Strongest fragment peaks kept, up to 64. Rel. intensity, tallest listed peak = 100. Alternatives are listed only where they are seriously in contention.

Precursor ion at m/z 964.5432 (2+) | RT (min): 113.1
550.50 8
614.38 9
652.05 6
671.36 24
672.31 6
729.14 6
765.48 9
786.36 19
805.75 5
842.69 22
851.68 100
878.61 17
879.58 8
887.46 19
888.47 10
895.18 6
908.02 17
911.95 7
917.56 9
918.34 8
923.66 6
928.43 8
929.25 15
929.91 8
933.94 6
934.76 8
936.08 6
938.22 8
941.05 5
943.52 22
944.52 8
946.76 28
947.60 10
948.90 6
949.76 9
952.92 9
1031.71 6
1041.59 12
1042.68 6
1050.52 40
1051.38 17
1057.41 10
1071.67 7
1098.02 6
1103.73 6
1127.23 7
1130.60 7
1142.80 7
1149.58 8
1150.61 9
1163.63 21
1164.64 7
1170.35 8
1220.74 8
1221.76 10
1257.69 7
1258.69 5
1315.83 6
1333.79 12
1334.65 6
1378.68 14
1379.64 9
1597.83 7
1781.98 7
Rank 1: LLPILSQIYTDGPGEALK
Assignment confidence: near certain
Also possible: none close
Mods: none | Elemental formula: C89H146N20O27 | Explained intensity: 57% | Bond coverage: 11 of 17 | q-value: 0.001 | Order not shown by the fragments: P3-L5, S6-Q7, P13-E15, A16-L17
Ions assigned:
| m/z | ion |
|---|---|
| 851.68 | y16++ |
| 1050.52 | y10+ |
| 671.36 | y7+ |
| 842.69 | y16-H2O++ |
| 1163.63 | y11+ |
| 887.46 | y9+ |
| 786.36 | y8+ |
| 908.02 | y17++ |
| 878.61 | b8+ |
| 1051.38 | y10+ M+1 |
| 1378.68 | y13+ |
| 1041.59 | b9+ |
| 888.47 | y9+ M+1 |
| 614.38 | y6+ |
| 765.48 | b7+ |
| 1379.64 | y13+ M+1 |
| 550.50 | b5+ |
| 879.58 | b8+ M+1 |
| 1257.69 | b11+ |
| 1164.64 | y11+ M+1 |
| 1781.98 | b17+ |
| 1597.83 | b15+ |
| 1142.80 | b10+ |
| 1042.68 | b9+ M+1 |
| 672.31 | y7+ M+1 |
| 1258.69 | b11+ M+1 |

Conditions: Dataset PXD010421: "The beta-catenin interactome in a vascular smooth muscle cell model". Organism: Rattus norvegicus. Affinity purification of beta-catenin from rat aortic vascular smooth muscle cells (A10) followed by LC-MS/MS to identify novel beta-catenin interacting proteins. Anti-beta-catenin immunoprecipitates were compared with pre-immune rabbit serum negative control pull-downs from separate biological replicates. The sample: strain: A10 (ATCC CRL-1476); material: aortic vascular smooth muscle cells; medium: high glucose DMEM with 10% fetal bovine serum; treatment: anti-beta-catenin antibody pull-down; extract: immunoprecipitate eluate. Proteins were digested with trypsin. Instrument and fragmentation method: LTQ Orbitrap Elite, CID. The fragment scans are low resolution (about ±0.5 m/z).